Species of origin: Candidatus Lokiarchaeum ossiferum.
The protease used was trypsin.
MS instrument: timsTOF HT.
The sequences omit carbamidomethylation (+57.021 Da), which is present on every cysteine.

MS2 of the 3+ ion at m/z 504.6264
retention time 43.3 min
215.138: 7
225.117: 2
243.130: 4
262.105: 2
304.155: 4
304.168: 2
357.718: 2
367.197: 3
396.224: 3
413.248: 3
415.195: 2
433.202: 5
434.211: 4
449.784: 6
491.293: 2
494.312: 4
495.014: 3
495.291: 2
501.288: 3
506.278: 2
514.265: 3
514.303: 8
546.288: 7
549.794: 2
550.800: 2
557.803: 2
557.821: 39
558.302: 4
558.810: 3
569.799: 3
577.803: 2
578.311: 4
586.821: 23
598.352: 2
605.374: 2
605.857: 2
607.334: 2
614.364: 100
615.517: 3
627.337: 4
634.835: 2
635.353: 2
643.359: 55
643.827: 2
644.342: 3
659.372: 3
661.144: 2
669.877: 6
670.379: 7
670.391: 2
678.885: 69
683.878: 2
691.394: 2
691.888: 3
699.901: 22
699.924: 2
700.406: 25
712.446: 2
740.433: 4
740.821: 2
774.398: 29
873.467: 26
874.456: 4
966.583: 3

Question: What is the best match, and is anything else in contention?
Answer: ILLGNKVDLIEER [99%]

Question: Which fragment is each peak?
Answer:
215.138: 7 [?]
225.117: 2 [?]
243.130: 4 [?]
262.105: 2 [?]
304.155: 4 [?]
304.168: 2 [?]
357.718: 2 [?]
367.197: 3 [?]
396.224: 3 [?]
413.248: 3 [int(LGNK)]
415.195: 2 [y3-H2O]
433.202: 5 [y3]
434.211: 4 [?]
449.784: 6 [?]
491.293: 2 [?]
494.312: 4 [?]
495.014: 3 [?]
495.291: 2 [?]
501.288: 3 [y8++]
506.278: 2 [?]
514.265: 3 [?]
514.303: 8 [?]
546.288: 7 [y4]
549.794: 2 [y9-NH3++]
550.800: 2 [?]
557.803: 2 [?]
557.821: 39 [?]
558.302: 4 [y9++]
558.810: 3 [?]
569.799: 3 [?]
577.803: 2 [?]
578.311: 4 [?]
586.821: 23 [y10++]
598.352: 2 [?]
605.374: 2 [?]
605.857: 2 [?]
607.334: 2 [?]
614.364: 100 [?]
615.517: 3 [?]
627.337: 4 [?]
634.835: 2 [?]
635.353: 2 [?]
643.359: 55 [y11++]
643.827: 2 [?]
644.342: 3 [?]
659.372: 3 [y5]
661.144: 2 [?]
669.877: 6 [?]
670.379: 7 [?]
670.391: 2 [?]
678.885: 69 [?]
683.878: 2 [?]
691.394: 2 [y12-NH3++]
691.888: 3 [?]
699.901: 22 [y12++]
699.924: 2 [?]
700.406: 25 [y12++ iso1]
712.446: 2 [?]
740.433: 4 [?]
740.821: 2 [?]
774.398: 29 [y6]
873.467: 26 [y7]
874.456: 4 [?]
966.583: 3 [?]

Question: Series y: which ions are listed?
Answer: y3, y4, y5, y6, y7, y8, y9, y10, y11 and y12.

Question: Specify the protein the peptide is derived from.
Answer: GTP-binding protein (NEF87_004027, A0ABY6HY04), residues 118 to 130.

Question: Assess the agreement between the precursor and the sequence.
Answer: Using the theoretical m/z of 504.6312, one obtains an error of -9.6 ppm.

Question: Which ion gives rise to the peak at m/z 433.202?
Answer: The ion at m/z 433.202 is y3, corresponding to the last 3 residues (EER), charge 1+.